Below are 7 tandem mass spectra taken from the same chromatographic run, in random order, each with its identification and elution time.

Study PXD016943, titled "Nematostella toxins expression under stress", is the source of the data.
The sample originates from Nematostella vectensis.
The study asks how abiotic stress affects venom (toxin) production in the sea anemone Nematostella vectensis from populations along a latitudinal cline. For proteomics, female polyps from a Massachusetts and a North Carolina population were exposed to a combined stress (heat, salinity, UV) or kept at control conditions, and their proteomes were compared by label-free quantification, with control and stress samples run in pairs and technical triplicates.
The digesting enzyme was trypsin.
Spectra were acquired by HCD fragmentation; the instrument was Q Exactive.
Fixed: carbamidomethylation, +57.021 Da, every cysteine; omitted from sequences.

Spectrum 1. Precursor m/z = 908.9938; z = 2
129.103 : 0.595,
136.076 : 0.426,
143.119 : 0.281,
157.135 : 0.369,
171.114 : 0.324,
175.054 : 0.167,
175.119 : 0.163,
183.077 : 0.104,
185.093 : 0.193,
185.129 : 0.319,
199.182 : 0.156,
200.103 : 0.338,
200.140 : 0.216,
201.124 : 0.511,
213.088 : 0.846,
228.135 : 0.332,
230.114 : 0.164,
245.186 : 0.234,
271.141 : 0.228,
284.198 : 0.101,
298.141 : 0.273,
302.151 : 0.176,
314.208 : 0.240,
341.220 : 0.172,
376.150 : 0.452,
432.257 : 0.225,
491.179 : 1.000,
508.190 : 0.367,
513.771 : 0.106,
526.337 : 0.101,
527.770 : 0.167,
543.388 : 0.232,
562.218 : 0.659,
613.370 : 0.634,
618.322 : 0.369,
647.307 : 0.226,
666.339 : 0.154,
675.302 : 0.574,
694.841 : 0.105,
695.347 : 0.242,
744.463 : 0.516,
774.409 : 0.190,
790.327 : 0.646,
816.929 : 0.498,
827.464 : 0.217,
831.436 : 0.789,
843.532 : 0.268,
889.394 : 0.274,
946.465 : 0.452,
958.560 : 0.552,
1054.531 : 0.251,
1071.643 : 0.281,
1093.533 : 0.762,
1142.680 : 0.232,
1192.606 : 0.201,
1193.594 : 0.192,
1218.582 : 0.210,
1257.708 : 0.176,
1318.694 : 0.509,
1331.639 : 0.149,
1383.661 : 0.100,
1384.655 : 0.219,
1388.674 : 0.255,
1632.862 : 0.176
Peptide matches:
* LAPDYDALDVSNKIGII	confident
Assignments:
129.103 : 0.595 [none],
136.076 : 0.426 [immonium Y],
143.119 : 0.281 [none],
157.135 : 0.369 [a2],
171.114 : 0.324 [none],
175.054 : 0.167 [none],
175.119 : 0.163 [none],
183.077 : 0.104 [none],
185.093 : 0.193 [none],
185.129 : 0.319 [b2],
199.182 : 0.156 [none],
200.103 : 0.338 [none],
200.140 : 0.216 [none],
201.124 : 0.511 [none],
213.088 : 0.846 [none],
228.135 : 0.332 [none],
230.114 : 0.164 [none],
245.186 : 0.234 [y2],
271.141 : 0.228 [none],
284.198 : 0.101 [y3-H2O],
298.141 : 0.273 [none],
302.151 : 0.176 [none],
314.208 : 0.240 [none],
341.220 : 0.172 [none],
376.150 : 0.452 [int. PDY],
432.257 : 0.225 [none],
491.179 : 1.000 [int. PDYD],
508.190 : 0.367 [none],
513.771 : 0.106 [none],
526.337 : 0.101 [none],
527.770 : 0.167 [none],
543.388 : 0.232 [y5],
562.218 : 0.659 [int. PDYDA],
613.370 : 0.634 [none],
618.322 : 0.369 [none],
647.307 : 0.226 [a6],
666.339 : 0.154 [none],
675.302 : 0.574 [b6],
694.841 : 0.105 [none],
695.347 : 0.242 [none],
744.463 : 0.516 [y7],
774.409 : 0.190 [none],
790.327 : 0.646 [none],
816.929 : 0.498 [y15++],
827.464 : 0.217 [none],
831.436 : 0.789 [none],
843.532 : 0.268 [y8],
889.394 : 0.274 [none],
946.465 : 0.452 [none],
958.560 : 0.552 [y9],
1054.531 : 0.251 [none],
1071.643 : 0.281 [y10],
1093.533 : 0.762 [none],
1142.680 : 0.232 [y11],
1192.606 : 0.201 [none],
1193.594 : 0.192 [none],
1218.582 : 0.210 [none],
1257.708 : 0.176 [y12],
1318.694 : 0.509 [none],
1331.639 : 0.149 [none],
1383.661 : 0.100 [none],
1384.655 : 0.219 [none],
1388.674 : 0.255 [none],
1632.862 : 0.176 [y15]
Likely interfering peptide: AQALDRDGNLVDDFVFDGGVGEIGSR, charge 3, m/z 908.11; its peaks: y1 175.119, b2 200.103, b3 271.141, y4 432.257, y6 618.322, y8 774.409, y9 831.436, y10 946.465, b10 1054.531, y11 1093.533, y12 1192.606, b13 1383.661
Recorded at 122.4 min

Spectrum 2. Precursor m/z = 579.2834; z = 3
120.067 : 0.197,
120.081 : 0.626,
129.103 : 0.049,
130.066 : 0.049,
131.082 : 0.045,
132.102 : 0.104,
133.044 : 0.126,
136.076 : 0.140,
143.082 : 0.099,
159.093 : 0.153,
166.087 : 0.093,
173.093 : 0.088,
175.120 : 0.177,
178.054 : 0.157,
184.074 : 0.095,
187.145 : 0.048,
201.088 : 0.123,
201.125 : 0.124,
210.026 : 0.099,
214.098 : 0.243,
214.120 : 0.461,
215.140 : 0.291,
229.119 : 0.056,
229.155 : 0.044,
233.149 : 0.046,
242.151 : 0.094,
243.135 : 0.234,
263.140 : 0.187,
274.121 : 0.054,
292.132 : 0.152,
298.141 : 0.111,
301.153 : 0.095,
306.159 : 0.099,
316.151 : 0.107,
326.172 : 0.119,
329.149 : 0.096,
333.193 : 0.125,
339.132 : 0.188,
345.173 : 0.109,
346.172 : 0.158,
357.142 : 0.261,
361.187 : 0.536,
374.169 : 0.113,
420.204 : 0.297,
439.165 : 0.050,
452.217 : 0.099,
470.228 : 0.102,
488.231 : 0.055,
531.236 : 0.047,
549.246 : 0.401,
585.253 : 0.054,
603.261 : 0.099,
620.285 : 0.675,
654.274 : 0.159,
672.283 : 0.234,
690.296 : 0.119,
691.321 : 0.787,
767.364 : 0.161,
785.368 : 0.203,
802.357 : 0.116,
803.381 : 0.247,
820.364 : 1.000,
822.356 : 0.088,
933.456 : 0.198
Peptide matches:
* ESGTLDSLIEAAENMR	confident
Assignments:
120.067 : 0.197 [none],
120.081 : 0.626 [none],
129.103 : 0.049 [none],
130.066 : 0.049 [none],
131.082 : 0.045 [none],
132.102 : 0.104 [none],
133.044 : 0.126 [none],
136.076 : 0.140 [none],
143.082 : 0.099 [int. AA],
159.093 : 0.153 [none],
166.087 : 0.093 [none],
173.093 : 0.088 [int. EA-CO],
175.120 : 0.177 [y1],
178.054 : 0.157 [none],
184.074 : 0.095 [none],
187.145 : 0.048 [int. TL-CO],
201.088 : 0.123 [int. EA],
201.125 : 0.124 [int. SL],
210.026 : 0.099 [none],
214.098 : 0.243 [none],
214.120 : 0.461 [none],
215.140 : 0.291 [int. TL],
229.119 : 0.056 [int. LD],
229.155 : 0.044 [none],
233.149 : 0.046 [none],
242.151 : 0.094 [none],
243.135 : 0.234 [int. IE],
263.140 : 0.187 [none],
274.121 : 0.054 [none],
292.132 : 0.152 [none],
298.141 : 0.111 [int. LDS-H2O],
301.153 : 0.095 [none],
306.159 : 0.099 [y2],
316.151 : 0.107 [int. LDS],
326.172 : 0.119 [none],
329.149 : 0.096 [none],
333.193 : 0.125 [none],
339.132 : 0.188 [none],
345.173 : 0.109 [none],
346.172 : 0.158 [none],
357.142 : 0.261 [b4-H2O],
361.187 : 0.536 [none],
374.169 : 0.113 [none],
420.204 : 0.297 [y3],
439.165 : 0.050 [none],
452.217 : 0.099 [none],
470.228 : 0.102 [b5-H2O],
488.231 : 0.055 [b5],
531.236 : 0.047 [y4-H2O],
549.246 : 0.401 [y4],
585.253 : 0.054 [b6-H2O],
603.261 : 0.099 [b6],
620.285 : 0.675 [y5],
654.274 : 0.159 [none],
672.283 : 0.234 [b7-H2O],
690.296 : 0.119 [b7],
691.321 : 0.787 [y6],
767.364 : 0.161 [none],
785.368 : 0.203 [b8-H2O],
802.357 : 0.116 [y7-H2O],
803.381 : 0.247 [b8],
820.364 : 1.000 [y7],
822.356 : 0.088 [none],
933.456 : 0.198 [y8]
Recorded at 134.3 min

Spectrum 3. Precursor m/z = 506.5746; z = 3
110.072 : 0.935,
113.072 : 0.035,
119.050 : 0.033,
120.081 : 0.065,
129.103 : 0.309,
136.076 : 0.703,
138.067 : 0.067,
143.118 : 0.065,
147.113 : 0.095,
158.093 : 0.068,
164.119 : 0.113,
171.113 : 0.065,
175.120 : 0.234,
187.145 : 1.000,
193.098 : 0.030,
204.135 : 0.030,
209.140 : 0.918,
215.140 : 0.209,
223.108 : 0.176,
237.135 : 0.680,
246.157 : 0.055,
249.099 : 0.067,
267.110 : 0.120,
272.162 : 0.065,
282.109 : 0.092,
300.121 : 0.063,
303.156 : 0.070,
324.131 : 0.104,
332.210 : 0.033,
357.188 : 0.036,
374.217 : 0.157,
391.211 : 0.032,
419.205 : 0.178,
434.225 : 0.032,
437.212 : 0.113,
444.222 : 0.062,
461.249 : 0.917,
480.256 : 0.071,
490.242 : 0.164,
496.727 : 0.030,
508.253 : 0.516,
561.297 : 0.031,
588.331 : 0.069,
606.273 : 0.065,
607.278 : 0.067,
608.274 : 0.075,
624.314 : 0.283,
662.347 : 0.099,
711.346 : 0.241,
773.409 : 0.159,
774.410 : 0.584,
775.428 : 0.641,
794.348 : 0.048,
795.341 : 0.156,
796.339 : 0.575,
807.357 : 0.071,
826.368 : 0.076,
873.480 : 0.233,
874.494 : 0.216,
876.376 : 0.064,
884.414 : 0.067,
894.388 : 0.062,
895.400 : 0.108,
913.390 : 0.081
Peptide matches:
* EHGLAPSDSYSQAR	confident
Assignments:
110.072 : 0.935 [immonium H],
113.072 : 0.035 [none],
119.050 : 0.033 [none],
120.081 : 0.065 [none],
129.103 : 0.309 [none],
136.076 : 0.703 [immonium Y],
138.067 : 0.067 [none],
143.118 : 0.065 [int. GL-CO],
147.113 : 0.095 [none],
158.093 : 0.068 [y1-NH3],
164.119 : 0.113 [none],
171.113 : 0.065 [int. GL],
175.120 : 0.234 [y1],
187.145 : 1.000 [none],
193.098 : 0.030 [none],
204.135 : 0.030 [none],
209.140 : 0.918 [none],
215.140 : 0.209 [none],
223.108 : 0.176 [none],
237.135 : 0.680 [none],
246.157 : 0.055 [y2],
249.099 : 0.067 [b2-H2O],
267.110 : 0.120 [b2],
272.162 : 0.065 [none],
282.109 : 0.092 [int. PSD-H2O],
300.121 : 0.063 [int. PSD],
303.156 : 0.070 [b6++],
324.131 : 0.104 [b3],
332.210 : 0.033 [none],
357.188 : 0.036 [y3-NH3],
374.217 : 0.157 [y3],
391.211 : 0.032 [none],
419.205 : 0.178 [b4-H2O],
434.225 : 0.032 [none],
437.212 : 0.113 [b4],
444.222 : 0.062 [y4-NH3],
461.249 : 0.917 [y4],
480.256 : 0.071 [a5],
490.242 : 0.164 [b5-H2O],
496.727 : 0.030 [y9-H2O++],
508.253 : 0.516 [b5],
561.297 : 0.031 [none],
588.331 : 0.069 [none],
606.273 : 0.065 [none],
607.278 : 0.067 [none],
608.274 : 0.075 [none],
624.314 : 0.283 [y5],
662.347 : 0.099 [none],
711.346 : 0.241 [y6],
773.409 : 0.159 [none],
774.410 : 0.584 [none],
775.428 : 0.641 [none],
794.348 : 0.048 [none],
795.341 : 0.156 [none],
796.339 : 0.575 [none],
807.357 : 0.071 [none],
826.368 : 0.076 [y7],
873.480 : 0.233 [none],
874.494 : 0.216 [none],
876.376 : 0.064 [none],
884.414 : 0.067 [none],
894.388 : 0.062 [none],
895.400 : 0.108 [y8-H2O],
913.390 : 0.081 [none]
Recorded at 40.0 min

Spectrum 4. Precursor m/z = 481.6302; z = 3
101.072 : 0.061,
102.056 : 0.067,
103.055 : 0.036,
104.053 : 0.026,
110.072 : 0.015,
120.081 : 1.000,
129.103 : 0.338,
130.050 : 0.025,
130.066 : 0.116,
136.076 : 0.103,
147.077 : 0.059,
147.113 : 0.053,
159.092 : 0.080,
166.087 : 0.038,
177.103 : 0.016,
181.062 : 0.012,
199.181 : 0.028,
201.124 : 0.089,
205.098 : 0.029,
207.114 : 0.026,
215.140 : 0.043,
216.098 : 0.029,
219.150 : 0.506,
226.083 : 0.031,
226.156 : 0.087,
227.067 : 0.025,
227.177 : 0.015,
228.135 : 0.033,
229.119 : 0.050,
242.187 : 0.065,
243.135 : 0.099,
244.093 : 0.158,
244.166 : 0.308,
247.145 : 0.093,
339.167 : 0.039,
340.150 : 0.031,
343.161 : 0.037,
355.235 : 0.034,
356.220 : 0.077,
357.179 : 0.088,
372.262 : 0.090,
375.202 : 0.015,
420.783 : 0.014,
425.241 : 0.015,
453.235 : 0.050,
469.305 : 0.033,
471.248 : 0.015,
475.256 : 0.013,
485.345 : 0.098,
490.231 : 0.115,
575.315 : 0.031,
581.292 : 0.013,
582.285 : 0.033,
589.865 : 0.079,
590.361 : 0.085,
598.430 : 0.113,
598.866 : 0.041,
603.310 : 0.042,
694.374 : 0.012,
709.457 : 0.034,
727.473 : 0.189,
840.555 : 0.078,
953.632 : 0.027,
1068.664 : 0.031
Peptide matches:
* FVQDIIELLKPK	confident
Assignments:
101.072 : 0.061 [immonium Q],
102.056 : 0.067 [immonium E],
103.055 : 0.036 [none],
104.053 : 0.026 [none],
110.072 : 0.015 [none],
120.081 : 1.000 [immonium F],
129.103 : 0.338 [y1-H2O],
130.050 : 0.025 [none],
130.066 : 0.116 [none],
136.076 : 0.103 [none],
147.077 : 0.059 [none],
147.113 : 0.053 [y1],
159.092 : 0.080 [none],
166.087 : 0.038 [none],
177.103 : 0.016 [none],
181.062 : 0.012 [none],
199.181 : 0.028 [int. II-CO],
201.124 : 0.089 [int. DI-CO],
205.098 : 0.029 [none],
207.114 : 0.026 [none],
215.140 : 0.043 [int. IE-CO],
216.098 : 0.029 [int. QD-CO],
219.150 : 0.506 [a2],
226.083 : 0.031 [none],
226.156 : 0.087 [y2-H2O],
227.067 : 0.025 [none],
227.177 : 0.015 [int. II],
228.135 : 0.033 [int. VQ],
229.119 : 0.050 [int. DI],
242.187 : 0.065 [int. LK],
243.135 : 0.099 [int. IE],
244.093 : 0.158 [int. QD],
244.166 : 0.308 [y2],
247.145 : 0.093 [b2],
339.167 : 0.039 [none],
340.150 : 0.031 [none],
343.161 : 0.037 [int. VQD],
355.235 : 0.034 [y3-NH3],
356.220 : 0.077 [int. IIE],
357.179 : 0.088 [int. QDI],
372.262 : 0.090 [y3],
375.202 : 0.015 [b3],
420.783 : 0.014 [y7++],
425.241 : 0.015 [none],
453.235 : 0.050 [none],
469.305 : 0.033 [int. IIEL],
471.248 : 0.015 [int. DIIE],
475.256 : 0.013 [none],
485.345 : 0.098 [y4],
490.231 : 0.115 [b4],
575.315 : 0.031 [none],
581.292 : 0.013 [none],
582.285 : 0.033 [none],
589.865 : 0.079 [y10-H2O++],
590.361 : 0.085 [y10-NH3++],
598.430 : 0.113 [y5],
598.866 : 0.041 [y10++],
603.310 : 0.042 [b5],
694.374 : 0.012 [none],
709.457 : 0.034 [y6-H2O],
727.473 : 0.189 [y6],
840.555 : 0.078 [y7],
953.632 : 0.027 [y8],
1068.664 : 0.031 [y9]
Recorded at 117.3 min

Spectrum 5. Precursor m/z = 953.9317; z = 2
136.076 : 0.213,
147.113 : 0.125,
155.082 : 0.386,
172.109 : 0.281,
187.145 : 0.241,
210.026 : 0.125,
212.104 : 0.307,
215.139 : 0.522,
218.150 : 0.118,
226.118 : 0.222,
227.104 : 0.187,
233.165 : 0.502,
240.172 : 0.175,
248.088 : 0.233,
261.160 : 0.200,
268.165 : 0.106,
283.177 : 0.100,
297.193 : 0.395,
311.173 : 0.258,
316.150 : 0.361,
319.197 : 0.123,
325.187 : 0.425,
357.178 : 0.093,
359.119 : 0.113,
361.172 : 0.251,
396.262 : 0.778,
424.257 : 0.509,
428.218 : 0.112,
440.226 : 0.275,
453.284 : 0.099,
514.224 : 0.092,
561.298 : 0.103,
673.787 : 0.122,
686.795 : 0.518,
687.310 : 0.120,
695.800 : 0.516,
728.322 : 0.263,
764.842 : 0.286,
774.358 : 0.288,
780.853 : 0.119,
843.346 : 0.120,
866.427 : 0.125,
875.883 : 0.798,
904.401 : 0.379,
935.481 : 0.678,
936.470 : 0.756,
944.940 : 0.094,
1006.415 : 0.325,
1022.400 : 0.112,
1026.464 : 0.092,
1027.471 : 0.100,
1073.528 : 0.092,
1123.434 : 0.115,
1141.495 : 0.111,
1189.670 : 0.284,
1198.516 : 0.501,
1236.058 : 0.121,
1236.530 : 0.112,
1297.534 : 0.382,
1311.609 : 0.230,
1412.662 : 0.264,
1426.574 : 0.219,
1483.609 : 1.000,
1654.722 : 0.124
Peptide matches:
* VGPGLGEYQYDHETIGGD	confident
Assignments:
136.076 : 0.213 [immonium Y],
147.113 : 0.125 [none],
155.082 : 0.386 [none],
172.109 : 0.281 [none],
187.145 : 0.241 [none],
210.026 : 0.125 [none],
212.104 : 0.307 [int. GPG],
215.139 : 0.522 [none],
218.150 : 0.118 [none],
226.118 : 0.222 [none],
227.104 : 0.187 [none],
233.165 : 0.502 [none],
240.172 : 0.175 [none],
248.088 : 0.233 [y3],
261.160 : 0.200 [none],
268.165 : 0.106 [int. PGL],
283.177 : 0.100 [a4],
297.193 : 0.395 [none],
311.173 : 0.258 [b4],
316.150 : 0.361 [none],
319.197 : 0.123 [none],
325.187 : 0.425 [int. GPGL],
357.178 : 0.093 [int. GLGE],
359.119 : 0.113 [none],
361.172 : 0.251 [y4],
396.262 : 0.778 [a5],
424.257 : 0.509 [b5],
428.218 : 0.112 [none],
440.226 : 0.275 [none],
453.284 : 0.099 [none],
514.224 : 0.092 [none],
561.298 : 0.103 [none],
673.787 : 0.122 [none],
686.795 : 0.518 [none],
687.310 : 0.120 [none],
695.800 : 0.516 [none],
728.322 : 0.263 [y7],
764.842 : 0.286 [b14-H2O++],
774.358 : 0.288 [none],
780.853 : 0.119 [none],
843.346 : 0.120 [y8],
866.427 : 0.125 [none],
875.883 : 0.798 [y16++],
904.401 : 0.379 [y17++],
935.481 : 0.678 [none],
936.470 : 0.756 [none],
944.940 : 0.094 [none],
1006.415 : 0.325 [y9],
1022.400 : 0.112 [none],
1026.464 : 0.092 [none],
1027.471 : 0.100 [none],
1073.528 : 0.092 [none],
1123.434 : 0.115 [none],
1141.495 : 0.111 [none],
1189.670 : 0.284 [none],
1198.516 : 0.501 [none],
1236.058 : 0.121 [none],
1236.530 : 0.112 [none],
1297.534 : 0.382 [y11],
1311.609 : 0.230 [none],
1412.662 : 0.264 [none],
1426.574 : 0.219 [y12],
1483.609 : 1.000 [y13],
1654.722 : 0.124 [none]
Recorded at 89.0 min

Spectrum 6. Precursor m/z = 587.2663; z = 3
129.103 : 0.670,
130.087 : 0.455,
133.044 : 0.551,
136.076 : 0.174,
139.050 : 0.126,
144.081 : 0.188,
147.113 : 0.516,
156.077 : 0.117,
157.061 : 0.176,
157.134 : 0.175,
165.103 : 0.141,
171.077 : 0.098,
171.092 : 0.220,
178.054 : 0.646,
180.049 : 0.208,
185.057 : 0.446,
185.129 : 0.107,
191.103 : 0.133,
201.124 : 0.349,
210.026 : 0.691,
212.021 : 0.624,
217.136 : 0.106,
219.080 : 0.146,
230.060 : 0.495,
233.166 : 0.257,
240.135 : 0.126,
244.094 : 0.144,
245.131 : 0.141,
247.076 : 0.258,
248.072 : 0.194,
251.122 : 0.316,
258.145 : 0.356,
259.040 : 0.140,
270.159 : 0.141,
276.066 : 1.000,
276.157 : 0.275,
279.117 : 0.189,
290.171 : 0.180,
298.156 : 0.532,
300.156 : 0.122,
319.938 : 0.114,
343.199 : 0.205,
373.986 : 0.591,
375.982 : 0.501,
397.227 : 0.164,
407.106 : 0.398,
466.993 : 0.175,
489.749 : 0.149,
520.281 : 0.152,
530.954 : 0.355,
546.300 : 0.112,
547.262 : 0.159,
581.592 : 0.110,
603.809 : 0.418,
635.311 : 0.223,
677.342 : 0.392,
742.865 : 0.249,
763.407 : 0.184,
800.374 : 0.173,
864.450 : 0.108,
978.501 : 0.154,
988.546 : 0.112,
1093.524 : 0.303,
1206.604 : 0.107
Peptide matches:
* CDMFLDNTKDMIEK	confident
Assignments:
129.103 : 0.670 [y1-H2O],
130.087 : 0.455 [y1-NH3],
133.044 : 0.551 [a1],
136.076 : 0.174 [none],
139.050 : 0.126 [none],
144.081 : 0.188 [none],
147.113 : 0.516 [y1],
156.077 : 0.117 [none],
157.061 : 0.176 [none],
157.134 : 0.175 [none],
165.103 : 0.141 [none],
171.077 : 0.098 [none],
171.092 : 0.220 [none],
178.054 : 0.646 [none],
180.049 : 0.208 [none],
185.057 : 0.446 [none],
185.129 : 0.107 [none],
191.103 : 0.133 [none],
201.124 : 0.349 [none],
210.026 : 0.691 [none],
212.021 : 0.624 [none],
217.136 : 0.106 [none],
219.080 : 0.146 [none],
230.060 : 0.495 [none],
233.166 : 0.257 [none],
240.135 : 0.126 [none],
244.094 : 0.144 [none],
245.131 : 0.141 [none],
247.076 : 0.258 [none],
248.072 : 0.194 [a2],
251.122 : 0.316 [none],
258.145 : 0.356 [y2-H2O],
259.040 : 0.140 [none],
270.159 : 0.141 [none],
276.066 : 1.000 [b2],
276.157 : 0.275 [y2],
279.117 : 0.189 [none],
290.171 : 0.180 [none],
298.156 : 0.532 [none],
300.156 : 0.122 [none],
319.938 : 0.114 [none],
343.199 : 0.205 [none],
373.986 : 0.591 [none],
375.982 : 0.501 [none],
397.227 : 0.164 [none],
407.106 : 0.398 [b3],
466.993 : 0.175 [none],
489.749 : 0.149 [y8++],
520.281 : 0.152 [y4],
530.954 : 0.355 [none],
546.300 : 0.112 [none],
547.262 : 0.159 [y9++],
581.592 : 0.110 [prec-NH3+++],
603.809 : 0.418 [y10++],
635.311 : 0.223 [y5],
677.342 : 0.392 [y11++],
742.865 : 0.249 [y12++],
763.407 : 0.184 [y6],
800.374 : 0.173 [y13++],
864.450 : 0.108 [y7],
978.501 : 0.154 [y8],
988.546 : 0.112 [none],
1093.524 : 0.303 [y9],
1206.604 : 0.107 [y10]
Recorded at 89.0 min

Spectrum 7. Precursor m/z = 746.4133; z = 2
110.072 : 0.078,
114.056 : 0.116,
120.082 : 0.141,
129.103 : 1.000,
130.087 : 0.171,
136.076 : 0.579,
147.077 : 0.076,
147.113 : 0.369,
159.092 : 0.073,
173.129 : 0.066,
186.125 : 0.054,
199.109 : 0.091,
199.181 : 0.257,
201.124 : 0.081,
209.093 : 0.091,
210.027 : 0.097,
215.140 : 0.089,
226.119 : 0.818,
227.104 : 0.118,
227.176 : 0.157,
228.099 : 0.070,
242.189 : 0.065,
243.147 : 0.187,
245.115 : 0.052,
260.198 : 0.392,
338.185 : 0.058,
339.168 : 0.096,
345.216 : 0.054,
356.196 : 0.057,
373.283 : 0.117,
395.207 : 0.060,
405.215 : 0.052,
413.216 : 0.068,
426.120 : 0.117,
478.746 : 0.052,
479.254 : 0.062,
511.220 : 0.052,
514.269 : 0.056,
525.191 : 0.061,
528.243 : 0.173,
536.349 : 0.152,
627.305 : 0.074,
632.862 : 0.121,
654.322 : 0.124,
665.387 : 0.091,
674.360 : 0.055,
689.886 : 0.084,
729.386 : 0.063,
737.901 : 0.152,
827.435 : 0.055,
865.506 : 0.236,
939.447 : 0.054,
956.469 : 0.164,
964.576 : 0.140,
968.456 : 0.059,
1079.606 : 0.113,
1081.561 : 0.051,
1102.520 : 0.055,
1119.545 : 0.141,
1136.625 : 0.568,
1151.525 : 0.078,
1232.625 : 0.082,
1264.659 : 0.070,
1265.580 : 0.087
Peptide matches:
* [+42.0106]-ANKGDVSIEYIIK	confident
Assignments:
110.072 : 0.078 [none],
114.056 : 0.116 [b1],
120.082 : 0.141 [none],
129.103 : 1.000 [y1-H2O],
130.087 : 0.171 [y1-NH3],
136.076 : 0.579 [immonium Y],
147.077 : 0.076 [none],
147.113 : 0.369 [y1],
159.092 : 0.073 [none],
173.129 : 0.066 [int. SI-CO],
186.125 : 0.054 [int. KG],
199.109 : 0.091 [none],
199.181 : 0.257 [int. II-CO],
201.124 : 0.081 [int. SI],
209.093 : 0.091 [none],
210.027 : 0.097 [none],
215.140 : 0.089 [none],
226.119 : 0.818 [none],
227.104 : 0.118 [none],
227.176 : 0.157 [int. II],
228.099 : 0.070 [b2],
242.189 : 0.065 [y2-H2O],
243.147 : 0.187 [int. NK],
245.115 : 0.052 [none],
260.198 : 0.392 [y2],
338.185 : 0.058 [b3-H2O],
339.168 : 0.096 [b3-NH3],
345.216 : 0.054 [none],
356.196 : 0.057 [b3],
373.283 : 0.117 [y3],
395.207 : 0.060 [b4-H2O],
405.215 : 0.052 [b8-H2O++],
413.216 : 0.068 [b4],
426.120 : 0.117 [none],
478.746 : 0.052 [b9++],
479.254 : 0.062 [none],
511.220 : 0.052 [b5-NH3],
514.269 : 0.056 [none],
525.191 : 0.061 [none],
528.243 : 0.173 [b5],
536.349 : 0.152 [y4],
627.305 : 0.074 [b6],
632.862 : 0.121 [y11++],
654.322 : 0.124 [none],
665.387 : 0.091 [y5],
674.360 : 0.055 [none],
689.886 : 0.084 [y12++],
729.386 : 0.063 [none],
737.901 : 0.152 [prec-NH3++],
827.435 : 0.055 [b8],
865.506 : 0.236 [y7],
939.447 : 0.054 [b9-NH3],
956.469 : 0.164 [b9],
964.576 : 0.140 [y8],
968.456 : 0.059 [none],
1079.606 : 0.113 [y9],
1081.561 : 0.051 [none],
1102.520 : 0.055 [b10-NH3],
1119.545 : 0.141 [b10],
1136.625 : 0.568 [y10],
1151.525 : 0.078 [none],
1232.625 : 0.082 [b11],
1264.659 : 0.070 [none],
1265.580 : 0.087 [none]
Recorded at 95.2 min